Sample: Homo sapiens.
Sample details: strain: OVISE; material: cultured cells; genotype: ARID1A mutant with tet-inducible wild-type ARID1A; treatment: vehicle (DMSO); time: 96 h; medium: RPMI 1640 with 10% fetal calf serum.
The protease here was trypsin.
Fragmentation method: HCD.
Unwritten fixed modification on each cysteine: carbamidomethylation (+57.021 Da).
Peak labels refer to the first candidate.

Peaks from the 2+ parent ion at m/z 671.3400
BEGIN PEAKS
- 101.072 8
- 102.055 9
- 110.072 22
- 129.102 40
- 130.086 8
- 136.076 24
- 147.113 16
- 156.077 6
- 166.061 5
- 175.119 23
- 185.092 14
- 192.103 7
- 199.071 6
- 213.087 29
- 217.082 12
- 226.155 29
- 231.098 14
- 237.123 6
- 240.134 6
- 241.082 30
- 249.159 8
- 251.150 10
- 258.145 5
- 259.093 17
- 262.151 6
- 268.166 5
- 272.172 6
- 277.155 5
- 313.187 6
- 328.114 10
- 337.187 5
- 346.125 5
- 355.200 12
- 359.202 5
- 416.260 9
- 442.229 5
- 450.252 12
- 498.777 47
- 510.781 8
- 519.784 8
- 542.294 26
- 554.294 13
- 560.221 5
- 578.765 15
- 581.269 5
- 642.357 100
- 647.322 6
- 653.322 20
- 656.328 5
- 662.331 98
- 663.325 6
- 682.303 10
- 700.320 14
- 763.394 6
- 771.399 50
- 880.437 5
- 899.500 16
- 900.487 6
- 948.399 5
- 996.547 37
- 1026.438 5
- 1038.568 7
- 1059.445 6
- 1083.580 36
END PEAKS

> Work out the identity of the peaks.
175.119 y1; 416.260 y3; 642.357 y5; 771.399 y6; 899.500 y7; 450.252 y7^2+; 996.547 y8; 498.777 y8^2+; 1083.580 y9; 542.294 y9^2+; 259.093 b2; 346.125 b3; 700.320 b6; 241.082 b2-18; 328.114 b3-18; 682.303 b6-18; 102.055 a1; 231.098 a2; 662.331 precursor-18^2+; 185.092 int. SP; 199.071 int. ES-18; 217.082 int. ES; 226.155 int. PK; 240.134 int. KE-18; 258.145 int. KE; 313.187 int. SPK; 337.187 int. PKE-18; 355.200 int. PKE; 442.229 int. ESPK; 101.072 Imm-Q

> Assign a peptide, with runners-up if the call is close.
1. (+42.01)-SESPKEPEQLR, secure

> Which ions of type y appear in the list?
y1, y3, y5, y6, y7, y8 and y9.